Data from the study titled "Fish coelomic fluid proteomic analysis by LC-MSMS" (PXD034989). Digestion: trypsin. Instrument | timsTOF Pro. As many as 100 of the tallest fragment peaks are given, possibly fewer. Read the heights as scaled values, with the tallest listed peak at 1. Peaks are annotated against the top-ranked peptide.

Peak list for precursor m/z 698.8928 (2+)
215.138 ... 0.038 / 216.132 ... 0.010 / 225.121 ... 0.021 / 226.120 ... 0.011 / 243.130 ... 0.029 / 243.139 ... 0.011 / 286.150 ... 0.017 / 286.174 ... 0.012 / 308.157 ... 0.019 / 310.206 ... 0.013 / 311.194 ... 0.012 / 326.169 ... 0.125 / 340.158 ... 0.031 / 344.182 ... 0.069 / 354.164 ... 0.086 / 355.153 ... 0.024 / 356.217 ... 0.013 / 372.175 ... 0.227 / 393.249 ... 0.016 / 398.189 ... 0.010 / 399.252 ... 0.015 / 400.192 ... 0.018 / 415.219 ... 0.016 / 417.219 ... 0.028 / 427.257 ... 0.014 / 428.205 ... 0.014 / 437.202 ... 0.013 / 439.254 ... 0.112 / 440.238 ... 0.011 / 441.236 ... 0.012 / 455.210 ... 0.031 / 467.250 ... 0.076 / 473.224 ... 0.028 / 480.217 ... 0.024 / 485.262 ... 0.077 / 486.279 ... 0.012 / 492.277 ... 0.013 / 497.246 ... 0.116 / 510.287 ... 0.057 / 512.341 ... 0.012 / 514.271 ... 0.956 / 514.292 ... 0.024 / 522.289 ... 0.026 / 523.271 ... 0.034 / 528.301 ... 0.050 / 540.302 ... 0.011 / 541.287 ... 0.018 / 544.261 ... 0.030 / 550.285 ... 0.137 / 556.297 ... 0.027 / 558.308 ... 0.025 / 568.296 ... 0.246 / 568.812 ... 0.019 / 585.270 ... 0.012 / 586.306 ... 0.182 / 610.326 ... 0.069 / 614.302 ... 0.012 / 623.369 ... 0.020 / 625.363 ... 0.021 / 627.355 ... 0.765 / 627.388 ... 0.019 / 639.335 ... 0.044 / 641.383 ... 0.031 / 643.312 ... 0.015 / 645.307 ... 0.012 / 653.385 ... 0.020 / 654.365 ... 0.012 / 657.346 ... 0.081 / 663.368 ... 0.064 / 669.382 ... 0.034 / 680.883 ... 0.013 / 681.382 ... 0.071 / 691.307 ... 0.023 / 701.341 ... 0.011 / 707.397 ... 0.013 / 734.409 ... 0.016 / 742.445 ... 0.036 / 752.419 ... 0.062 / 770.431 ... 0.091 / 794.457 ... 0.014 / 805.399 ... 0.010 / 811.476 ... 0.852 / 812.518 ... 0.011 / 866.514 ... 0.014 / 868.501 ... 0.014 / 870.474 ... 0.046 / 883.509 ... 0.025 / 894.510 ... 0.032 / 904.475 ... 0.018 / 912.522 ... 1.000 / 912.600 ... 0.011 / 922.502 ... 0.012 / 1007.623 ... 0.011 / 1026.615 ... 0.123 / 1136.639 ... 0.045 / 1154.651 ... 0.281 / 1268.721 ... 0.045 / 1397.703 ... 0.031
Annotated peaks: 417.219 is y3 +NQR; 514.271 is y4 +P; 627.355 is y5 +L; 811.476 is y7 +LA; 912.522 is y8 +T; 1154.651 is y10 +EL; 243.130 is b2 +EI; 372.175 is b3 +E; 485.262 is b4 +L; 586.306 is b5 +T; 770.431 is b7 +LA; 883.509 is b8 +L; 286.150 is y2-NH3; 400.192 is y3-NH3; 497.246 is y4-NH3; 610.326 is y5-NH3; 894.510 is y8-H2O; 1136.639 is y10-H2O; 625.363 is y11-H2O^2; 225.121 is b2-H2O; 354.164 is b3-H2O; 467.250 is b4-H2O; 568.296 is b5-H2O; 681.382 is b6-H2O; 752.419 is b7-H2O; 215.138 is a2; 344.182 is a3; 558.308 is a5; 286.174 is internal TLA; 340.158 is internal PNQ; 356.217 is internal IEL
Top hit: EIELTLALPNQR (near certain, 99%)
Modified residues: none | Intensity explained: 75% | Bonds covered: 7 of 11 | Residues whose order the peaks leave open: E1-I2, L6-A7, N10-R12